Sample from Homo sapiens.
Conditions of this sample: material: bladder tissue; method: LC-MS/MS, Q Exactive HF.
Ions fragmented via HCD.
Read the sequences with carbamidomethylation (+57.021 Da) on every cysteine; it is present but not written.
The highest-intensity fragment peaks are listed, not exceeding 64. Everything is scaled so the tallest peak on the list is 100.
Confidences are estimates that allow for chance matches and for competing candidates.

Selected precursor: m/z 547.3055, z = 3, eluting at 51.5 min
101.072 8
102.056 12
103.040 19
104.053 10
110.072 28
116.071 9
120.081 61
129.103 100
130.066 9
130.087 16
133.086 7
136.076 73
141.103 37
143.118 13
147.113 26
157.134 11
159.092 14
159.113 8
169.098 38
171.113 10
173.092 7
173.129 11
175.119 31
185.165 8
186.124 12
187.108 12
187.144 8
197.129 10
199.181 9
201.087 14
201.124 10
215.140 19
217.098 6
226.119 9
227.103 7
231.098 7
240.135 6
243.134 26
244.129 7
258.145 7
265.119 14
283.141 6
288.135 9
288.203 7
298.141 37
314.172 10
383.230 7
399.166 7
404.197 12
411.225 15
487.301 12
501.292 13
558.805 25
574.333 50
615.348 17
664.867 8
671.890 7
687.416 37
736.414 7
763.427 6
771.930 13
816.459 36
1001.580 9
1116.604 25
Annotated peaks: 175.119 -> y1 +R | 288.203 -> y2 +I | 487.301 -> y4 +AQ | 574.333 -> y5 +S | 687.416 -> y6 +I | 816.459 -> y7 +E | 1001.580 -> y9 +GK | 501.292 -> y9^2 | 1116.604 -> y10 +N[Deamidated] | 558.805 -> y10^2 | 615.348 -> y11^2 +L | 671.890 -> y12^2 +I | 736.414 -> y13^2 +E | 771.930 -> y14^2 +A | 169.098 -> b2 +PA | 298.141 -> b3 +E | 411.225 -> b4 +I | 141.103 -> a2 | 383.230 -> a4 | 314.172 -> internal AEI | 101.072 -> imm(Q) | 102.056 -> imm(E)
First choice: PAEILN[Deamidated]GKEISAQIR 0.99
Mods: deamidation on N6; Theoretical neutral mass: 1638.8941 Da; Explained intensity: 40%; Protein match: C-1-tetrahydrofolate synthase, cytoplasmic (MTHFD1, P11586); Protein positions: 3-17; Taxon: Homo sapiens; Residues the ladder does not order: G7-K8, A12-Q13